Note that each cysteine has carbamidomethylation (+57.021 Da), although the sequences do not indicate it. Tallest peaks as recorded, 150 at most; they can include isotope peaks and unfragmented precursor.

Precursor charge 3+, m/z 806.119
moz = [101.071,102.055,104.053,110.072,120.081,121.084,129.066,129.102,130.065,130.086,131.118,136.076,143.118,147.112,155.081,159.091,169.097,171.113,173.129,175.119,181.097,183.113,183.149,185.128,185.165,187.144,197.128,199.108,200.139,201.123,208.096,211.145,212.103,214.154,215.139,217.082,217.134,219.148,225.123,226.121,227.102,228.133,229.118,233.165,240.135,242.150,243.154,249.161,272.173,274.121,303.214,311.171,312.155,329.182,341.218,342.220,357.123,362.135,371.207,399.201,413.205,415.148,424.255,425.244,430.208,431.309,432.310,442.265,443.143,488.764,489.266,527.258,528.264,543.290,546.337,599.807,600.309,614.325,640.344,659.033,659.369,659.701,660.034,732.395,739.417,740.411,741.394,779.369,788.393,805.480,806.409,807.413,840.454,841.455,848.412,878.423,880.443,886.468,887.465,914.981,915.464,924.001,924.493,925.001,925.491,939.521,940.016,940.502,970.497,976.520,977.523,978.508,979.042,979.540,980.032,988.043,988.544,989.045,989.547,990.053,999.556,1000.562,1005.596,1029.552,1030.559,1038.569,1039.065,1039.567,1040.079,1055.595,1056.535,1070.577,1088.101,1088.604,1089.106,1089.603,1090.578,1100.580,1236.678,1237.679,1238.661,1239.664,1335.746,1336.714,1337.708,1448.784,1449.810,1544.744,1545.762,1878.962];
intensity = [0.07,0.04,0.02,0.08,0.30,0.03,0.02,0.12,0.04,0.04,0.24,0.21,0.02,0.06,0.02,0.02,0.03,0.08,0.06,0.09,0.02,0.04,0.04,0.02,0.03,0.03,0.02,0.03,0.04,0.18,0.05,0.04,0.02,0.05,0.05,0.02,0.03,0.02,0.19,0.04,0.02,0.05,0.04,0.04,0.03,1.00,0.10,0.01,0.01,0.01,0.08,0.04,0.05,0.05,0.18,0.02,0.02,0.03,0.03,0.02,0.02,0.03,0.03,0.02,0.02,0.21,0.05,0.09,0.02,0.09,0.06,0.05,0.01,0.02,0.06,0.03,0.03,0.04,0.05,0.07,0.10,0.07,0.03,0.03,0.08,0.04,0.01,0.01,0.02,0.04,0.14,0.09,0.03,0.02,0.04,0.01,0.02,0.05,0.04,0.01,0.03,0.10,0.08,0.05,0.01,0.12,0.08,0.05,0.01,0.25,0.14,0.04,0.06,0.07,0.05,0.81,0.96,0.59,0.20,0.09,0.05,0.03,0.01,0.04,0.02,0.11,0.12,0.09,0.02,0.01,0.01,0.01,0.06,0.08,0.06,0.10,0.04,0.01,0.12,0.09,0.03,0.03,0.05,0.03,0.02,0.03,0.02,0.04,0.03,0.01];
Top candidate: IQVTPPGFQLVFLPFADDKRK (confidence 0.99)
Modifications: none; Elemental formula: C115H178N28O29; Calculated mass: 2415.3315 Da; Matched intensity: 71%; Bonds covered: 14 of 20; Protein match: X-ray repair cross-complementing protein 6 (XRCC6, P12956); Protein positions: 425-445; Protein's organism: Homo sapiens; Neutral mass: 2415.335 Da; Order not fixed by the main ion series: I1-Q2, P6-F8, Q9-L10, P14-F15, A16-D17
Ion assignments:
- Q immonium, 101.071
- F immonium, 120.081
- F immonium iso1, 121.084
- y1-H2O, 129.102
- y1-NH3, 130.086
- y1, 147.112
- int(PG), 155.081
- int(TP-CO), 171.113
- int(VT-CO), 173.129
- int(TP-H2O), 181.097
- int(VT-H2O), 183.113
- int(LP-CO), 183.149
- int(TP), 199.108
- int(QV-CO), 200.139
- int(VT), 201.123
- int(LP), 211.145
- a2, 214.154
- b2-NH3, 225.123
- int(QV), 228.133
- b2, 242.150
- b2 iso1, 243.154
- y2, 303.214
- int(QVT-H2O), 311.171
- int(QVT), 329.182
- b3, 341.218
- b3 iso1, 342.220
- int(PPGF), 399.201
- b4-H2O, 424.255
- int(PGFQ), 430.208
- y3, 431.309
- y3 iso1, 432.310
- b4, 442.265
- y8^2, 488.764
- y8^2 iso1, 489.266
- int(PPGFQ), 527.258
- int(PPGFQ) iso1, 528.264
- int(PGFQL), 543.290
- y4, 546.337
- int(PPGFQL), 640.344
- y11-H2O^2, 659.369
- y6, 732.395
- b8, 840.454
- b8 iso1, 841.455
- y16^2, 939.521
- y16^2 iso1, 940.016
- y8, 976.520
- y8 iso1, 977.523
- y17-H2O^2, 979.042
- y17-H2O^2 iso1, 979.540
- y17^2, 988.043
- y17^2 iso1, 988.544
- y17^2 iso2, 989.045
- y17^2 iso3, 989.547
- y18-H2O^2, 1029.552
- y18^2, 1038.569
- y18^2 iso1, 1039.065
- y18^2 iso2, 1039.567
- y19^2, 1088.101
- y19^2 iso1, 1088.604
- y19^2 iso2, 1089.106
- y9, 1089.603
- y10, 1236.678
- y10 iso1, 1237.679
- y11, 1335.746

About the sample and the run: Sample species: Homo sapiens. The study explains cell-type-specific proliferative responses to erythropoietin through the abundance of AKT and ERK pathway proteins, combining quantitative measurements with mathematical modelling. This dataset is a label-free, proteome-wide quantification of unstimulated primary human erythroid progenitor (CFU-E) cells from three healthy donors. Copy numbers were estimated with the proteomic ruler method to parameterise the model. Recorded for this sample: strain: primary erythroid progenitor (CFU-E) cells; material: whole cell lysate; clinical group: healthy donor; treatment: unstimulated, growth factor deprived; method: label-free LC-MS/MS, Q Exactive. Protease: trypsin. Fragmented by HCD.